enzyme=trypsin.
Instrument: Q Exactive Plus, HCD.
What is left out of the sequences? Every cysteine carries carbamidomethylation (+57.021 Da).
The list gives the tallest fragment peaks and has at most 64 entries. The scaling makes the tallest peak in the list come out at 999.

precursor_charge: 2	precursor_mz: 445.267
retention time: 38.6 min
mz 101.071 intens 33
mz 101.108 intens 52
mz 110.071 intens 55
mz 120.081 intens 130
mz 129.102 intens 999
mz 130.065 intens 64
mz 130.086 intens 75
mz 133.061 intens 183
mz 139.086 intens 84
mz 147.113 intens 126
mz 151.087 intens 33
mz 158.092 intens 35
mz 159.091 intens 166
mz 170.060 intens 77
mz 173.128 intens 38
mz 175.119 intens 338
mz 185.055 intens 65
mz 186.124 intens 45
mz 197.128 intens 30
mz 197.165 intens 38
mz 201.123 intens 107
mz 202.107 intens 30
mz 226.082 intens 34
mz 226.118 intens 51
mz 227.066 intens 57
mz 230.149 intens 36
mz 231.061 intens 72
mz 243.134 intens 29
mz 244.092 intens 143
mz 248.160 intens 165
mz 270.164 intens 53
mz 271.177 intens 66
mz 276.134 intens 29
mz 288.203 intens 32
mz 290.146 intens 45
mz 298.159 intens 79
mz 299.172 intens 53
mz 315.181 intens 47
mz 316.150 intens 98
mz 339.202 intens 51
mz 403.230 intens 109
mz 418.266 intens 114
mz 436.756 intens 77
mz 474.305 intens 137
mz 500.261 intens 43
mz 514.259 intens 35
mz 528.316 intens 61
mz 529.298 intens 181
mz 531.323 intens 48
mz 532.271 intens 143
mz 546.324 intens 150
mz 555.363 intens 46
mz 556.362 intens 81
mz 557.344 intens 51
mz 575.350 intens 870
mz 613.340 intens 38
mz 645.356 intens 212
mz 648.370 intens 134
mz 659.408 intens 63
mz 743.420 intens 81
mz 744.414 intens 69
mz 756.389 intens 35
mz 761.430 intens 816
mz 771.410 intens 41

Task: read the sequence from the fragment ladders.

Precursor m/z 445.267, charge 2+, neutral mass 888.519 Da.

Beginning at water plus a proton (19.018), read the y ions from the C-terminus:
y1 175.119: +156.101 = R
y2 288.203: +113.084 = L/I
y4 474.305: +186.102 = perhaps S + V (order unknown)
y5 575.350: +101.045 = T
y6 761.430: +186.080 = W
From the last y ion to the intact peptide (MH+): 128.10 = K

Reading, N- to C-terminus: KWT<gap 186.102>LR (unresolved stretches are given as masses). L = Leu or Ile.

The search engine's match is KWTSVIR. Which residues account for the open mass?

The gap of 186.102 is SV, calculated 186.100.
Total: 888.518 Da calculated, 888.519 Da from the precursor.

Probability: 99%
Interpreted peaks: 101.108 a1, 158.092 y1-NH3, 159.091 Imm-W, 175.119 y1, 271.177 y2-NH3, 288.203 y2, 315.181 b2, 436.756 parent-NH3^2+, 474.305 y4, 557.344 y5-H2O, 575.350 y5, 743.420 y6-H2O, 761.430 y6